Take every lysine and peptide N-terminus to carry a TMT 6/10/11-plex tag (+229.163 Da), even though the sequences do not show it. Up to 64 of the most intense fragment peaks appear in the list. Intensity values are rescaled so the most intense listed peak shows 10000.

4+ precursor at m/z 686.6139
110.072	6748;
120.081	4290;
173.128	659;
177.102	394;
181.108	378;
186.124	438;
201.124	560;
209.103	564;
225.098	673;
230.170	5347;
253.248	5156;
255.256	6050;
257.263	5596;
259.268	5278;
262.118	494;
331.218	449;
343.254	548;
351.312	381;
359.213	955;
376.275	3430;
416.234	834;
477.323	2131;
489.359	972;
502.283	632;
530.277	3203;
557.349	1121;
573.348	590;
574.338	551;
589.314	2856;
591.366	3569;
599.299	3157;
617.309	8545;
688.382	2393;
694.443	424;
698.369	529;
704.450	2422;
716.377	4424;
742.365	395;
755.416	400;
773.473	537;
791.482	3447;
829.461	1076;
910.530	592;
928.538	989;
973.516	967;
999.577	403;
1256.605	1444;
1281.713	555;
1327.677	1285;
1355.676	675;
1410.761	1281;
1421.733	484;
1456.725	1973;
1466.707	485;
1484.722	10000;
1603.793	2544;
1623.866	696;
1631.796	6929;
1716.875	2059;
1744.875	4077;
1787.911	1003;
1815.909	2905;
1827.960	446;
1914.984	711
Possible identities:
#1 EGNSVLSGFNVEFLAHSLNTK with a sodium ion in place of a proton (+21.982 Da); the site is not settled - 90%
Peak identities: imm. H at 110.072, imm. F at 120.081, LS-CO internal at 173.128, AH-CO internal at 181.108, LS internal at 201.124, AH internal at 209.103, HS internal at 225.098, intact tag at 230.170, FN internal at 262.118, a1 at 331.218, b1 at 359.213, y1 at 376.275, b2 at 416.234, y2 at 477.323, a3 at 502.283, b3 at 530.277, y3-NH3 at 574.338, a4 at 589.314, y3 at 591.366, b4-H2O at 599.299, b4 at 617.309, a5 at 688.382, b5-H2O at 698.369, y4 at 704.450, b5 at 716.377, y11++ at 755.416, y5-H2O at 773.473, y5 at 791.482, b6 at 829.461, y6-H2O at 910.530, y6 at 928.538, b8 at 973.516, y7 at 999.577, y10 at 1410.761, a12 at 1456.725, b12-H2O at 1466.707, b12 at 1484.722, a13 at 1603.793, y12 at 1623.866, b13 at 1631.796, a14 at 1716.875, b14 at 1744.875, a15 at 1787.911, b15 at 1815.909, y14 at 1827.960, y15 at 1914.984

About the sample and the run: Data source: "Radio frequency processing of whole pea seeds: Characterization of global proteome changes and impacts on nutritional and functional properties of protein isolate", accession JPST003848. Species: Lathyrus oleraceus subsp. oleraceus. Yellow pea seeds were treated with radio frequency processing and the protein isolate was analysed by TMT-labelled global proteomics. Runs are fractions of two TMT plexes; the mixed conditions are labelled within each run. Sample details: material: seed protein isolate. Proteolysis: trypsin. The data come from Q Exactive.